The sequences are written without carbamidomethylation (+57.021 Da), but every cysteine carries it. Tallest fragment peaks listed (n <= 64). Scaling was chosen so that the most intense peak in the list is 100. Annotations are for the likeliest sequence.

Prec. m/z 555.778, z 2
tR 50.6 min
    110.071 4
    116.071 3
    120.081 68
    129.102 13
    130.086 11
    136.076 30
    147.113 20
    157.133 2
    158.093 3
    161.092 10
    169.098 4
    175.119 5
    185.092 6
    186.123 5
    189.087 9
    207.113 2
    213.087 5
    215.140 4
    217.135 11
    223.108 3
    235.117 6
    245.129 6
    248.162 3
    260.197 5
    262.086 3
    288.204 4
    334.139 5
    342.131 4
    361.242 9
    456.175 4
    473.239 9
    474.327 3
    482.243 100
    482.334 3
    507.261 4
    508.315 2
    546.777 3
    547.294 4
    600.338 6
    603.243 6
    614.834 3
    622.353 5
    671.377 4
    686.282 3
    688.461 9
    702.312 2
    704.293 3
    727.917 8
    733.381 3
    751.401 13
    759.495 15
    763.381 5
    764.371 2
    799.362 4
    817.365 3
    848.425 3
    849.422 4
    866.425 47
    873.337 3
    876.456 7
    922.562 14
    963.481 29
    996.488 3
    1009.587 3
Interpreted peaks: y_1 at 147.113 | y_2 at 260.197 | y_3 at 361.242 | y_4 at 508.315 | y_5 at 622.353 | y_6 at 751.401 | y_7 at 866.425 | y_8 at 963.481 | y_8^2 at 482.243 | b_2 at 245.129 | b_5 at 603.243 | y_1-18 at 129.102 | y_1-17 at 130.086 | y_6-18 at 733.381 | y_7-18 at 848.425 | y_8-18^2 at 473.239 | a_2 at 217.135 | p-18^2 at 546.777 | int PD-28 at 185.092 | int PD at 213.087 | int TL at 215.140 | int PDE at 342.131 | int PDEN at 456.175 | int PDENFT at 704.293 | immonium F at 120.081
What it could be:
1. FPDENFTLK [near certain, 99%]
Modified residues: none | Calculated mass: 1109.5393 Da | Matched intensity: 64% | Source protein: Peptidyl-prolyl cis-trans isomerase F, mitochondrial (Ppif, Q99KR7) | Position in protein: 124-132 | Precursor neutral mass: 1109.541 Da

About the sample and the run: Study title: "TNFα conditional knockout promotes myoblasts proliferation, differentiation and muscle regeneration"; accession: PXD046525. Organism: Mus musculus. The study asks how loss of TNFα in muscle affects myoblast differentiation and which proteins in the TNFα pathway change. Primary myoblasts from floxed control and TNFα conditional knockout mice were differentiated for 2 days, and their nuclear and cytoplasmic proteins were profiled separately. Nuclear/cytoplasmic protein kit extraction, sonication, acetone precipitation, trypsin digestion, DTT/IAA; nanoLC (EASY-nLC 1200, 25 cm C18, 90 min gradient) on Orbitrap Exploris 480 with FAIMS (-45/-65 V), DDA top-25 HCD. Recorded for this sample: material: primary myoblasts; genotype: floxed control (Tnf flox); time: 2 days differentiation; extract: nuclear protein fraction. Cleavage enzyme: trypsin. MS instrument: Orbitrap Exploris 480 | fragmentation: HCD.